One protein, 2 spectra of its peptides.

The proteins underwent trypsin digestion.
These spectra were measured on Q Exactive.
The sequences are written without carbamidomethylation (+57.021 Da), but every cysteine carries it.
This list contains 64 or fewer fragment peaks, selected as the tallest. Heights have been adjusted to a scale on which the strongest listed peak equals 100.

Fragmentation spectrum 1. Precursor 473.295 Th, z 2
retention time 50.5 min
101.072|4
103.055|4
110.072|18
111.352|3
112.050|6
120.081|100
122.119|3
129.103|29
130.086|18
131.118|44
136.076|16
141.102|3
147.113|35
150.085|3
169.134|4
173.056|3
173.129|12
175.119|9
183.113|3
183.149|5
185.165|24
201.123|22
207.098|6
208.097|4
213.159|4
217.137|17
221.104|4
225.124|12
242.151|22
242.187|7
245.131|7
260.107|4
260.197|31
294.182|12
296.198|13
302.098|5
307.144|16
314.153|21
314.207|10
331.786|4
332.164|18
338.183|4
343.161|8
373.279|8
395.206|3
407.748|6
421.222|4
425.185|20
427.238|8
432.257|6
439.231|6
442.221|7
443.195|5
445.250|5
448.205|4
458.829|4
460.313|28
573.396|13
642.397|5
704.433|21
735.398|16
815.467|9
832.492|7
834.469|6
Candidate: IQMISLLK
Match confidence: 0.99
Other candidates: none close
Labelled peaks: 101.07 [immonium Q] | 129.10 [y1-H2O] | 130.09 [y1-NH3] | 147.11 [y1] | 225.12 [b2-NH3] | 242.15 [b2] | 242.19 [y2-H2O] | 260.20 [y2] | 296.20 [ISL-H2O internal] | 314.15 [MIS-H2O internal] | 314.21 [ISL internal] | 332.16 [MIS internal] | 373.28 [y3] | 407.75 [y7-H2O(2+)] | 445.25 [MISL internal] | 460.31 [y4] | 573.40 [y5] | 704.43 [y6] | 815.47 [y7-NH3] | 832.49 [y7]

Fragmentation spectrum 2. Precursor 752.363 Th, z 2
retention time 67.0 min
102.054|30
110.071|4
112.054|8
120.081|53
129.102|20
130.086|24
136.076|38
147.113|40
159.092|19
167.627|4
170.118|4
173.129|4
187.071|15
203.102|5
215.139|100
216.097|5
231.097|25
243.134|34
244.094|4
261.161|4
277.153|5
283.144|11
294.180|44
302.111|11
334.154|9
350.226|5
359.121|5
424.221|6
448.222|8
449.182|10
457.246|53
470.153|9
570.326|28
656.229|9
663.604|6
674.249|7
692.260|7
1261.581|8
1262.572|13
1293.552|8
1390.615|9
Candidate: IEGGEDWFIYFK
Match confidence: 0.99
Other candidates: none close
Labelled peaks: 102.05 [immonium E] | 120.08 [immonium F] | 129.10 [y1-H2O] | 130.09 [y1-NH3] | 136.08 [immonium Y] | 147.11 [y1] | 159.09 [immonium W] | 187.07 [EG internal] | 215.14 [a2] | 243.13 [b2] | 244.09 [EGG internal] | 261.16 [FI internal] | 277.15 [y2-NH3] | 294.18 [y2] | 302.11 [DW internal] | 334.15 [WF internal] | 359.12 [GGED internal] | 424.22 [FIY internal] | 449.18 [DWF internal] | 457.25 [y3] | 570.33 [y4] | 1261.58 [y10] | 1390.62 [y11]

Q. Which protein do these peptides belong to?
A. Uncharacterized protein (TPE_0884, S5ZTA8, Treponema pedis).

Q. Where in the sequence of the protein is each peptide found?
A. IEGGEDWFIYFK (328-339), IQMISLLK (364-371).

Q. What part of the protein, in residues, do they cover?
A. Covered: 20 of 570 residues = 4%.